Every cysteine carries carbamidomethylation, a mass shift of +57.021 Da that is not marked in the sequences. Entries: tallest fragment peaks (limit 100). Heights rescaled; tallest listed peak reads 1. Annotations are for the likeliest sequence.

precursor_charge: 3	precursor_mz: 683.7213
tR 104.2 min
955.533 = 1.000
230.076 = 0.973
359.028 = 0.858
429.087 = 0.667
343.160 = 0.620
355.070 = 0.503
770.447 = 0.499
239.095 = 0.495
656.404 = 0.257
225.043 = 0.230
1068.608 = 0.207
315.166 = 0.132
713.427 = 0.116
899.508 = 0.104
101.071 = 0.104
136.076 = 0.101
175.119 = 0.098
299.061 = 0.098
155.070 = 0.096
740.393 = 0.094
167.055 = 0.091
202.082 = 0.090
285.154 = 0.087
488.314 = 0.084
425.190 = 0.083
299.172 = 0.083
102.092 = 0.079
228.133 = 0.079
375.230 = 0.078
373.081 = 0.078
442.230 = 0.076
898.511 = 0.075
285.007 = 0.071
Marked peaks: {"y11": 955.533, "b2": 230.076, "b3": 343.160, "y8": 770.447, "y6": 656.404, "y12": 1068.608, "a3": 315.166, "y7": 713.427, "imm(Q)": 101.071, "y1": 175.119, "b8": 740.393, "a2": 202.082, "internal-GVQ": 285.154, "y4": 488.314, "internal-VAAG": 299.172, "internal-NL": 228.133, "y3": 375.230, "b4": 442.230, "y10": 898.511}
Match: DNLVAAGVQLLGGAGGPALTVR
ID confidence: 0.99
Modifications: none | Molecular formula: C89H153N27O28 | Matched intensity: 57% | Bond coverage: 13 of 21 | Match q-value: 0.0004 | Measured neutral mass: 2048.142 Da | Residues the ladder does not order: D1-N2, A5-V8, Q9-L10, G13-A14, P17-A18, T20-V21

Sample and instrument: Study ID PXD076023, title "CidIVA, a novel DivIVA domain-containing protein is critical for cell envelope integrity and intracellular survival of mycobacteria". The sample: organism: Mycobacterium smegmatis; material: cell lysate immunoprecipitate; treatment: anti-FLAG pull-down; time: 12 h growth. The sample was digested using trypsin. Precursors were fragmented using HCD; instrument: orbitrap.